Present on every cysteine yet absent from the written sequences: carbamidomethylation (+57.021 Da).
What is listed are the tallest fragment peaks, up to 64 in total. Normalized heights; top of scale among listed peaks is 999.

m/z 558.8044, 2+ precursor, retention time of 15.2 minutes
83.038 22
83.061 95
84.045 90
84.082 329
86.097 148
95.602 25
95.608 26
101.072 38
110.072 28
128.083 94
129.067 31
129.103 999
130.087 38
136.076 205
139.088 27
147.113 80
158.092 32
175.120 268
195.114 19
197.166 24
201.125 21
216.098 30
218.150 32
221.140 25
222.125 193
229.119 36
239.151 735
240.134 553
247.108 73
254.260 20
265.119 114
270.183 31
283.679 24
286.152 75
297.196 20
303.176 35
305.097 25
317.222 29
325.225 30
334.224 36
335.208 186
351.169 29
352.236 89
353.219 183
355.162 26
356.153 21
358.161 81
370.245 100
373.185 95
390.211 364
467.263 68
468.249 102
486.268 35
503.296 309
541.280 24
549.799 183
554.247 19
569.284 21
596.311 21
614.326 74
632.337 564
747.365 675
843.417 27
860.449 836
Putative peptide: QKLDEISQR - high
Modifications: none
Formula: C46H81N15O17
Calculated mass: 1115.5935 Da
Precursor error: +0.7 ppm
Cleavages seen: 7 of 8
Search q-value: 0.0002
Organism: Sordaria macrospora
Order not fixed by the main ion series: Q1-K2
Assignments: imm(E-H2O) at 84.05, imm(K-NH3) at 84.08, imm(L/I) at 86.10, a1 at 101.07, y1-NH3 at 158.09, y1 at 175.12, internal-IS at 201.13, internal-SQ at 216.10, internal-LD at 229.12, b2-H2O at 239.15, b2-NH3 at 240.13, y2-NH3 at 286.15, y2 at 303.18, b3-H2O at 352.24, b3-NH3 at 353.22, internal-LDE at 358.16, b3 at 370.25, y3-NH3 at 373.19, y3 at 390.21, b4-H2O at 467.26, b4-NH3 at 468.25, y4-NH3 at 486.27, y4 at 503.30, precursor-H2O(2+) at 549.80, b5-H2O at 596.31, y5 at 632.34, y6 at 747.37, y7-NH3 at 843.42, y7 at 860.45

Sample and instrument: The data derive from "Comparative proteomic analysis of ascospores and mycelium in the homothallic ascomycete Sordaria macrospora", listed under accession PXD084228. organism=Sordaria macrospora. The study compares the proteomes of wild-type Sordaria macrospora sexual spores (ascospores) and vegetative mycelium to understand spore stress resistance. Three biological replicates per stage were analysed by label-free quantitative LC-MS after gel fractionation of each sample. Enzyme: trypsin. MS instrument: Q Exactive HF | fragmentation: HCD.